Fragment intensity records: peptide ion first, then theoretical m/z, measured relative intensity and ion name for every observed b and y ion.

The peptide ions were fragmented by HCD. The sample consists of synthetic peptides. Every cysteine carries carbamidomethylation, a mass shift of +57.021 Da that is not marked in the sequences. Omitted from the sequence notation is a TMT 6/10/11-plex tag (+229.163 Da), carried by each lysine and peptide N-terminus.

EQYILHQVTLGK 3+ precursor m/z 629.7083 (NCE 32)
mz 359.213 intens 10 [b1]
mz 376.276 intens 100 [y1]
mz 433.297 intens 509 [y2]
mz 437.782 intens 10 [y6^2]
mz 487.271 intens 40 [b2]
mz 506.311 intens 160 [y7^2]
mz 507.285 intens 440 [b6^2]
mz 546.381 intens 320 [y3]
mz 562.853 intens 10 [y8^2]
mz 571.314 intens 999 [b7^2]
mz 620.848 intens 350 [b8^2]
mz 647.429 intens 859 [y4]
mz 650.335 intens 190 [b3]
mz 671.372 intens 120 [b9^2]
mz 727.914 intens 40 [b10^2]
mz 746.497 intens 569 [y5]
mz 756.425 intens 30 [b11^2]
mz 763.419 intens 350 [b4]
mz 874.556 intens 240 [y6]
mz 876.503 intens 669 [b5]
mz 1011.615 intens 40 [y7]
mz 1013.562 intens 120 [b6]

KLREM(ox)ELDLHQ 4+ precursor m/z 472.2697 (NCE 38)
mz 147.076 intens 542 [y1]
mz 284.135 intens 152 [y2]
mz 286.209 intens 34 [b3^3]
mz 294.218 intens 68 [b1^2]
mz 329.223 intens 34 [b4^3]
mz 350.760 intens 119 [b2^2]
mz 397.219 intens 102 [y3]
mz 421.249 intens 68 [b6^3]
mz 428.810 intens 17 [b3^2]
mz 458.944 intens 34 [b7^3]
mz 493.332 intens 34 [b4^2]
mz 497.286 intens 999 [b8^3]
mz 512.246 intens 17 [y4]
mz 534.981 intens 102 [b9^3]
mz 631.371 intens 51 [b6^2]
mz 687.913 intens 17 [b7^2]
mz 745.426 intens 677 [b8^2]
mz 801.968 intens 34 [b9^2]

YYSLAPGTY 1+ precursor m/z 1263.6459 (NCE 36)
mz 182.081 intens 20 [y1]
mz 283.129 intens 20 [y2]
mz 393.234 intens 350 [b1]
mz 437.203 intens 40 [y4]
mz 556.297 intens 380 [b2]
mz 643.329 intens 999 [b3]
mz 756.413 intens 440 [b4]
mz 827.450 intens 190 [b5]